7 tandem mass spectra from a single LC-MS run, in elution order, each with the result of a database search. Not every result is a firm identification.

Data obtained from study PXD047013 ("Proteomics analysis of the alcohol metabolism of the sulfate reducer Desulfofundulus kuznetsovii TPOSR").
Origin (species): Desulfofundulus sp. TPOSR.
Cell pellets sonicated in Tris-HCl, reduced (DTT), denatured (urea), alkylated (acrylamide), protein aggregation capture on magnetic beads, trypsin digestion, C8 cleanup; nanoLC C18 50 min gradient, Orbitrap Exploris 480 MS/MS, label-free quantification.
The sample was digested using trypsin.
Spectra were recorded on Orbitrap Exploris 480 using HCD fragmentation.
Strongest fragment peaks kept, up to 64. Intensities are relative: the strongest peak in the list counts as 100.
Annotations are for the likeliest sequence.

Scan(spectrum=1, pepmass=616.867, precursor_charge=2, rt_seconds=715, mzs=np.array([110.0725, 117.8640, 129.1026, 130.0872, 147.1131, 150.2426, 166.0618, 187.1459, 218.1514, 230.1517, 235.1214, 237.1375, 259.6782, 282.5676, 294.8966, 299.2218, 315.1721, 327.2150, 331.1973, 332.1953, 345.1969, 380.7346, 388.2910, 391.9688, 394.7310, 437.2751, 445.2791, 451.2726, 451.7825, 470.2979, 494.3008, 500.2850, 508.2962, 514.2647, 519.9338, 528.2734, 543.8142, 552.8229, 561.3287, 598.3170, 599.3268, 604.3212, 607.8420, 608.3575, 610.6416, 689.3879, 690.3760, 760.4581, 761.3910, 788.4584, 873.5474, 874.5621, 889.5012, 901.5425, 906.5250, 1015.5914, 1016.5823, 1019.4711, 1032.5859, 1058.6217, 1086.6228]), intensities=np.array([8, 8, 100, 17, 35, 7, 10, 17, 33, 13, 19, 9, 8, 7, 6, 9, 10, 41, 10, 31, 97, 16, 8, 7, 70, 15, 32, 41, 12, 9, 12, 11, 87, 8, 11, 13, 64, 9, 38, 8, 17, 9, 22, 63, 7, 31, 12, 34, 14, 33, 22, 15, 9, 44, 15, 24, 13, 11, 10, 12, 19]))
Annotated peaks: 110.0725: immonium H; 129.1026: y1-18; 130.0872: y1-17; 147.1131: y1; 218.1514: y2; 235.1214: internal-PH; 299.2218: a3; 315.1721: y3-17; 327.2150: b3; 332.1953: y3; 345.1969: b6(2+); 394.7310: b7(2+); 445.2791: y4; 451.2726: b8(2+); 508.2962: b9(2+); 543.8142: b10(2+); 561.3287: b5; 608.3575: precursor-17(2+); 689.3879: b6; 760.4581: a7; 788.4584: b7; 873.5474: a8; 889.5012: y8-17; 901.5425: b8; 906.5250: y8; 1015.5914: b9; 1058.6217: a10; 1086.6228: b10
Suggested sequence: RGIPHQVLNAK
ID confidence: 99%
Elemental formula: C54H93N19O14
Explained intensity: 74%
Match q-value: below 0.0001
Neutral mass: 1231.719 Da
Order not shown by the fragments: R1-I3, P4-H5

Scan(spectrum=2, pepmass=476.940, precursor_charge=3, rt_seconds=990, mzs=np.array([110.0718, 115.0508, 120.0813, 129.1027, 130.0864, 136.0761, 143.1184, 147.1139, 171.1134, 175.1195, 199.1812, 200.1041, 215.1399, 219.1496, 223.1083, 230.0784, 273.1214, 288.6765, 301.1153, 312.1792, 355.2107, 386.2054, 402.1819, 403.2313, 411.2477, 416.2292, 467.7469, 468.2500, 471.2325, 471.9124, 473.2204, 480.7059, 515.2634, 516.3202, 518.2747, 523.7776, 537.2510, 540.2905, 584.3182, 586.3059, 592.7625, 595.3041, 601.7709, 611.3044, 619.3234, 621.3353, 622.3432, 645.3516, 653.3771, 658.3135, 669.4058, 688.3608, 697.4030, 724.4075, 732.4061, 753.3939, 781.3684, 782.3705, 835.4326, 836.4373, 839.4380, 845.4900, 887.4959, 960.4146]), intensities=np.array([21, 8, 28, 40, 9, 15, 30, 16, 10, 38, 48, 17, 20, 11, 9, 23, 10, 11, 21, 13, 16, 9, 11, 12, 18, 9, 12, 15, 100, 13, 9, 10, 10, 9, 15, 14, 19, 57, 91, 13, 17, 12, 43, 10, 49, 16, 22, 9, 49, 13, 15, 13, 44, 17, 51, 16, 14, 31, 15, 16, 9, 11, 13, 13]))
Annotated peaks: 110.0718: immonium H; 129.1027: y1-18; 130.0864: y1-17; 136.0761: immonium Y; 147.1139: y1; 200.1041: internal-AGA; 355.2107: y3; 402.1819: internal-TYH; 471.2325: b5; 473.2204: internal-TYHA; 515.2634: internal-ITYH; 518.2747: y4; 584.3182: b6; 619.3234: y5; 669.4058: a7; 697.4030: b7; 732.4061: y6; 845.4900: y7
Suggested sequence: RAGADIIITYHAK
ID confidence: 99%
Elemental formula: C64H105N19O18
Explained intensity: 39%
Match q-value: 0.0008
Neutral mass: 1427.798 Da
Order not shown by the fragments: R1-D5, H11-A12

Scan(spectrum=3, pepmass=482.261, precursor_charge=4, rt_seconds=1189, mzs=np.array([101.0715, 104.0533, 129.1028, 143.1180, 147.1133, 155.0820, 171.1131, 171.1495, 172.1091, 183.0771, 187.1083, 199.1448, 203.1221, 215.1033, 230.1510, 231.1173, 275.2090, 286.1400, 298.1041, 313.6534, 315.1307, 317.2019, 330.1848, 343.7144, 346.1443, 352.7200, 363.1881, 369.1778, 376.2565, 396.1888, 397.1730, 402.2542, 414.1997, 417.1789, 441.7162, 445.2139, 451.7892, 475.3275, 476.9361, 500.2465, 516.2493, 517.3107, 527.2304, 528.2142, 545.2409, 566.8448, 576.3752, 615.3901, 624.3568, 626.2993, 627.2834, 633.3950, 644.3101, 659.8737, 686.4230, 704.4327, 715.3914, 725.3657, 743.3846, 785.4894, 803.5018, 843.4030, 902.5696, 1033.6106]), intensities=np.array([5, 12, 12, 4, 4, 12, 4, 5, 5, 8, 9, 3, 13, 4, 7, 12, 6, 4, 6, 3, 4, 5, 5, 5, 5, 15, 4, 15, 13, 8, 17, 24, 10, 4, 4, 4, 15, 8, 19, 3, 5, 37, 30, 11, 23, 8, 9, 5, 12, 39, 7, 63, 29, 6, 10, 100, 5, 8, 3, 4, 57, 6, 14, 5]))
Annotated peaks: 104.0533: immonium M; 129.1028: y1-18; 147.1133: y1; 500.2465: y10(2+); 843.4030: y8
Suggested sequence: LEKVVINMGVGEATHNSK
ID confidence: 55%
Not ruled out: something unlisted, probability 45%
Neutral mass: 1925.015 Da
Probably mixed in: QADVMVVAGTVTKK [z=3] - 275.2090: y2; 315.1307: b3; 376.2565: y3; 414.1997: b4; 475.3275: y4; 545.2409: b5; 576.3752: y5; 633.3950: y6; 644.3101: b6; 704.4327: y7; 803.5018: y8; 902.5696: y9; 1033.6106: y10

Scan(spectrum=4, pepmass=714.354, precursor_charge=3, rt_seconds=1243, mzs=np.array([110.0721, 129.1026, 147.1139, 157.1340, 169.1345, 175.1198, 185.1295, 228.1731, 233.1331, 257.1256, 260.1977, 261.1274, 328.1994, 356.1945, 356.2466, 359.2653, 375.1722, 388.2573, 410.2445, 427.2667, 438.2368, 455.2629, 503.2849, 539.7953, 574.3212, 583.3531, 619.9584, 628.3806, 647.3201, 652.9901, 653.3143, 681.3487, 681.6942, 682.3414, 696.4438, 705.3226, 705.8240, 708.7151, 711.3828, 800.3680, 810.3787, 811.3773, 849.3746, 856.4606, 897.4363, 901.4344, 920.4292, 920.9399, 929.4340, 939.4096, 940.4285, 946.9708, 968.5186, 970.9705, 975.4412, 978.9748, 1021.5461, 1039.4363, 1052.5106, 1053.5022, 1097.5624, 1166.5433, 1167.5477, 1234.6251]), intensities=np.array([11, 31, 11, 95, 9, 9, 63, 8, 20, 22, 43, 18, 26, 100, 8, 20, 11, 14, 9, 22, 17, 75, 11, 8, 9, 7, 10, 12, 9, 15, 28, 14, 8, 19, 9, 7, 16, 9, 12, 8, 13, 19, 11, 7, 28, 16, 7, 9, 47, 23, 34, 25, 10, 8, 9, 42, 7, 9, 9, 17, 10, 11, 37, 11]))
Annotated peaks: 110.0721: immonium H; 129.1026: y1-18; 147.1139: y1; 157.1340: a2; 185.1295: b2; 260.1977: y2; 356.1945: y7(2+); 388.2573: y4; 410.2445: b5-18; 503.2849: y5; 574.3212: y6; 619.9584: y18(3+); 711.3828: y7; 811.3773: b16-17(2+); 897.4363: y18-64(2+); 920.4292: y18-18(2+); 929.4340: y18(2+); 946.9708: y19-64(2+); 968.5186: y10; 978.9748: y19(2+); 1097.5624: y11; 1234.6251: y12
Suggested sequence: AIVGSNM(+15.99)FAHESGIHADGALK
ID confidence: 99%
Elemental formula: C92H145N27O30S
Explained intensity: 48%
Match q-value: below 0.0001
Neutral mass: 2140.040 Da
Order not shown by the fragments: A1-I2, G4-A9, S12-I14, G18-A19

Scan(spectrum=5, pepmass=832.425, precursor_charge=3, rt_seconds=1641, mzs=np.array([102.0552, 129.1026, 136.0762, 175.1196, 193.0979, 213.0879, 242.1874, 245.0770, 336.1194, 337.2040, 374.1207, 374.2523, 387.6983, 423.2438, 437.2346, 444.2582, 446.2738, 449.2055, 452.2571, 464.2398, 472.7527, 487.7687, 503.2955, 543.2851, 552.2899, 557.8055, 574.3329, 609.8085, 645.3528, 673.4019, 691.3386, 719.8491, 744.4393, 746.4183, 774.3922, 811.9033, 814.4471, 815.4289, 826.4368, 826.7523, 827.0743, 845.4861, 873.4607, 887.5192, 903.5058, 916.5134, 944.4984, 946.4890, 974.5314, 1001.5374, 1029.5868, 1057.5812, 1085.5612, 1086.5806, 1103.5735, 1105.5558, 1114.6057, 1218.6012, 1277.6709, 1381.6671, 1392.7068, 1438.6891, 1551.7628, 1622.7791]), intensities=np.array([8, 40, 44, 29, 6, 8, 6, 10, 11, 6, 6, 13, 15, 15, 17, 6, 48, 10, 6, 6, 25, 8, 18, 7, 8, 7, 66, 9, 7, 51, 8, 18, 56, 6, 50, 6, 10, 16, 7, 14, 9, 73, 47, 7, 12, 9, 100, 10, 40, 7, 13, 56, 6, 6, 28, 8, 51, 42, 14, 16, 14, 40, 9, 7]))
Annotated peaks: 102.0552: immonium E; 136.0762: immonium Y; 175.1196: y1; 245.0770: internal-DE; 336.1194: internal-GYD; 337.2040: y6(2+); 374.1207: internal-DEE; 374.2523: y3; 387.6983: b6(2+); 423.2438: y8(2+); 437.2346: b7(2+); 449.2055: internal-LGYD; 464.2398: b8-17(2+); 472.7527: b8(2+); 487.7687: y9(2+); 503.2955: y4; 543.2851: y10-18(2+); 552.2899: y10(2+); 557.8055: b10(2+); 574.3329: y5; 609.8085: y11(2+); 645.3528: b5; 673.4019: y6; 691.3386: y12(2+); 719.8491: y13(2+); 744.4393: y7; 774.3922: b6; 811.9033: y15(2+); 826.7523: precursor-17(3+); 845.4861: y8; 873.4607: b7; 944.4984: b8; 974.5314: y9; 1029.5868: a9; 1057.5812: b9; 1085.5612: y10-18; 1103.5735: y10; 1114.6057: b10; 1218.6012: y11; 1277.6709: b11; 1381.6671: y12; 1392.7068: b12; 1438.6891: y13; 1551.7628: y14
Suggested sequence: IRNFNEVALGYDEETAVAEAKR
ID confidence: 99%
Elemental formula: C108H171N31O37
Explained intensity: 83%
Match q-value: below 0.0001
Neutral mass: 2494.253 Da
Order not shown by the fragments: I1-N5, A20-K21

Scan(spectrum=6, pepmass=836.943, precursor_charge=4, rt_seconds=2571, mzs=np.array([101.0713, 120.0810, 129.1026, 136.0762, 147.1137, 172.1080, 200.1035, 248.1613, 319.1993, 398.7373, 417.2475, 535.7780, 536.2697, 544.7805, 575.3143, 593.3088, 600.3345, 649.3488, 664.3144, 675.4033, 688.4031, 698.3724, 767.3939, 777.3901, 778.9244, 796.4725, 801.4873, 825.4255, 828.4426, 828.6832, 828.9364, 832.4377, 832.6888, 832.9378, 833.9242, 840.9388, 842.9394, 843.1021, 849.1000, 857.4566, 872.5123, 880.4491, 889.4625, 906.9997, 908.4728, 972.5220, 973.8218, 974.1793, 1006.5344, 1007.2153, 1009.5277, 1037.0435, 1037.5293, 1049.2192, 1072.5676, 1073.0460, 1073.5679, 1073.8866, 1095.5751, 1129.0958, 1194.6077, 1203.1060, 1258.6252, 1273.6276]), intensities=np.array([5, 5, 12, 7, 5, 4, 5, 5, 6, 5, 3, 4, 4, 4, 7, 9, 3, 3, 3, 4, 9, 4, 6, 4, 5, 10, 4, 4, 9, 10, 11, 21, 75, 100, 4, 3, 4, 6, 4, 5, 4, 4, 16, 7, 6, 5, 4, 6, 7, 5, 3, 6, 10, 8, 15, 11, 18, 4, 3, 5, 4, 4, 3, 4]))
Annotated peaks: 101.0713: a1; 129.1026: y1-18; 136.0762: immonium Y; 147.1137: y1; 172.1080: a2; 200.1035: b2; 248.1613: y2; 319.1993: y3; 535.7780: b9-18(2+); 536.2697: b9-17(2+); 544.7805: b9(2+); 575.3143: y5; 688.4031: y6; 778.9244: y14(2+); 801.4873: y7; 832.4377: precursor-18(4+); 832.6888: precursor-17(4+); 832.9378: precursor-17(4+) iso1; 872.5123: y8; 906.9997: y16(2+); 908.4728: b8-17; 972.5220: y17(2+); 1009.5277: b26(3+); 1037.0435: y18(2+); 1049.2192: y27(3+); 1072.5676: y19(2+); 1073.0460: b18(2+); 1129.0958: y20(2+)
Suggested sequence: QAEALRQQYLAEMQKAREEAQAIIQQATK
ID confidence: 99%
Elemental formula: C142H238N44O47S
Explained intensity: 63%
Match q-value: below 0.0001
Neutral mass: 3343.743 Da
Order not shown by the fragments: Q1-A2, E3-Y9, Q14-K15, A16-E18, E19-Q21

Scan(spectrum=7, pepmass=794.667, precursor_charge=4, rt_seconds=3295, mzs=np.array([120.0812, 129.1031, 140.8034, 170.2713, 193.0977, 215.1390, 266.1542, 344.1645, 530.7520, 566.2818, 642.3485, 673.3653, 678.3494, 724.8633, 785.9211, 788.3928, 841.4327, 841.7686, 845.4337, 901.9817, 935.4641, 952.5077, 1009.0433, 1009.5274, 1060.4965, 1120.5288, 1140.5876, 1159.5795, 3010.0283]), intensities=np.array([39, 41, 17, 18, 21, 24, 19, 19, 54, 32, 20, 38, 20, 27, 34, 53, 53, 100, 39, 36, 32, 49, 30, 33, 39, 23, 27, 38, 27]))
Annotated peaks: 120.0812: immonium F; 215.1390: internal-LT; 530.7520: b10(2+); 673.3653: y6; 678.3494: b13-18(2+); 788.3928: y7; 845.4337: y15(2+); 901.9817: y16(2+); 935.4641: y8; 952.5077: y17(2+); 1009.0433: y18(2+); 1060.4965: b10
Suggested sequence: MADRILGMGDVLTLIEKAQANFDAEQVAR
ID confidence: 90%
Elemental formula: C136H227N39O44S2
Explained intensity: 45%
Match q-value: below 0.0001
Neutral mass: 3174.639 Da
Order not shown by the fragments: M1-D10, I15-N21, A24-R29